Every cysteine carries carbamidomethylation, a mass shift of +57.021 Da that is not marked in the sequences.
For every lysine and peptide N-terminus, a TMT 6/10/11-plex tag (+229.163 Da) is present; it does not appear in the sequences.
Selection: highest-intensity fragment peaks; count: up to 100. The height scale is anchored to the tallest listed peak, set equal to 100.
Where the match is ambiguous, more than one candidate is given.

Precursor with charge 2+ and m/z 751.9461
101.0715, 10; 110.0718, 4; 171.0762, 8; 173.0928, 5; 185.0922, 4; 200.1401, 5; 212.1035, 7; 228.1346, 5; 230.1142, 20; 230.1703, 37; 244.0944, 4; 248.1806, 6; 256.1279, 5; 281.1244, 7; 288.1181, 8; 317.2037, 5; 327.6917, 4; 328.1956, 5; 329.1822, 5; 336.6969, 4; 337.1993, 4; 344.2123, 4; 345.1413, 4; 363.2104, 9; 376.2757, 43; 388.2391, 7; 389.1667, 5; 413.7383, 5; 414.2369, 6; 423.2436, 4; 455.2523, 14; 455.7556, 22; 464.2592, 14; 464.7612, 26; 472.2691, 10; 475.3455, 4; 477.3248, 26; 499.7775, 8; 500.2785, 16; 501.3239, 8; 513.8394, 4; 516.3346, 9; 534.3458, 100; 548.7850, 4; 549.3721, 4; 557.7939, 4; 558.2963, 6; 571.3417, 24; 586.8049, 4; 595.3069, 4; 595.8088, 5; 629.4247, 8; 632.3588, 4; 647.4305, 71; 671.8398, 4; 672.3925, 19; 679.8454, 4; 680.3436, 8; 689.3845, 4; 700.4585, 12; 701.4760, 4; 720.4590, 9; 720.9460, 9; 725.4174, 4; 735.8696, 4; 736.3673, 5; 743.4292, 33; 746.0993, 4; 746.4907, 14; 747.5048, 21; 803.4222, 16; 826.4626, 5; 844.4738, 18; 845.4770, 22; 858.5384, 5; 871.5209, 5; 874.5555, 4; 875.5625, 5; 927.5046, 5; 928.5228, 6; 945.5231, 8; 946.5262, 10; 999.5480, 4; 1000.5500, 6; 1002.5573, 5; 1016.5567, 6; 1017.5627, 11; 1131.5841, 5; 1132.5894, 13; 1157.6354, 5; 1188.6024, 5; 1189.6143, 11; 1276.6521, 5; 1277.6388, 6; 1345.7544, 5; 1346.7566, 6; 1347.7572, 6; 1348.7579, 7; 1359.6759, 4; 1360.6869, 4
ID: SAIMGNPQVK 0.90
Modifications: only the fixed ones; Bond coverage: 8 of 9; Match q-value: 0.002; Precursor neutral mass: 1501.878 Da
Marked peaks: 101.0715 (imm(Q)) | 230.1703 (whole tag) | 317.2037 (b1) | 376.2757 (y1) | 388.2391 (b2) | 475.3455 (y2) | 501.3239 (b3) | 632.3588 (b4) | 689.3845 (b5) | 700.4585 (y4) | 743.4292 (prec-NH3^2) | 803.4222 (b6) | 871.5209 (y6) | 1002.5573 (y7)

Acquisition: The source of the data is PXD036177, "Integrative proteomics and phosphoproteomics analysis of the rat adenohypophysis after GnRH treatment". Taxonomy: Rattus norvegicus. The sample: material: adenohypophysis; multiplexed conditions: negative control and GnRH (gonadorelin) treated. Protease used: trypsin. Fragmentation was carried out by HCD, with Q Exactive HF as the instrument.